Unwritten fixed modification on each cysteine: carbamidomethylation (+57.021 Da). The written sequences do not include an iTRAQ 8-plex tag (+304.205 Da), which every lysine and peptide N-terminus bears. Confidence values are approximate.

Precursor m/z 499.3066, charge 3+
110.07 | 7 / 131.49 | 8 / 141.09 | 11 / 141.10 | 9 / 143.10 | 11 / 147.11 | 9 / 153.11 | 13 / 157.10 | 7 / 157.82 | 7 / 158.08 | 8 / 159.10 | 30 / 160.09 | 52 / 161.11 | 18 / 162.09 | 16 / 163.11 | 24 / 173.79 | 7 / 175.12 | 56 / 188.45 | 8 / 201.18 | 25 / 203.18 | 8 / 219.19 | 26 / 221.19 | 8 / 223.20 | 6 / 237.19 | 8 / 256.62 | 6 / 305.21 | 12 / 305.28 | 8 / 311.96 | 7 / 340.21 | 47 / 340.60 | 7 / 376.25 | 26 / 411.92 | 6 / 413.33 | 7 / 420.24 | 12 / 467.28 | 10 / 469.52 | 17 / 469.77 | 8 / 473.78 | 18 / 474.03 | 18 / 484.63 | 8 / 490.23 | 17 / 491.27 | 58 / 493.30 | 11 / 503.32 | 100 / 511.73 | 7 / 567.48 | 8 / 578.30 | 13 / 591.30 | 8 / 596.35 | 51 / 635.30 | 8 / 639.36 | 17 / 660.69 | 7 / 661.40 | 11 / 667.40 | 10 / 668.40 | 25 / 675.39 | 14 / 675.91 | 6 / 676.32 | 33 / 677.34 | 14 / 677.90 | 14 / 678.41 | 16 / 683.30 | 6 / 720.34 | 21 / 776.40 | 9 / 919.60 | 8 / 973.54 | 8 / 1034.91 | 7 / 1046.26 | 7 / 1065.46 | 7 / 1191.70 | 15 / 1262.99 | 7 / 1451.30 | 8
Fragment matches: y1 +R = 175.12; y6++ = 503.32; b1 +A = 376.25; b2 +D = 491.27; b3 +S = 578.30; b5 +PT = 776.40; b7++ +LK = 661.40; p-H2O+++ = 493.30; intact tag = 305.21
Putative peptide: ADSPTLKR
Match probability: 99%
Elemental formula: C51[13C]14H114N18[15N]2O19 | Mass error: +0.0 ppm | Share of listed intensity explained: 26% | Backbone bonds with an ion: 5 of 7 | Measured neutral mass: 1494.898 Da | Stretches of unproven order: P4-T5, L6-K7

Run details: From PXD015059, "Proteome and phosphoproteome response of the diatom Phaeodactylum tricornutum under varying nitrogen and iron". Sample species: Phaeodactylum tricornutum. Experimental condition: material: cells; fraction: fraction 2. Instrument = LTQ Orbitrap Velos.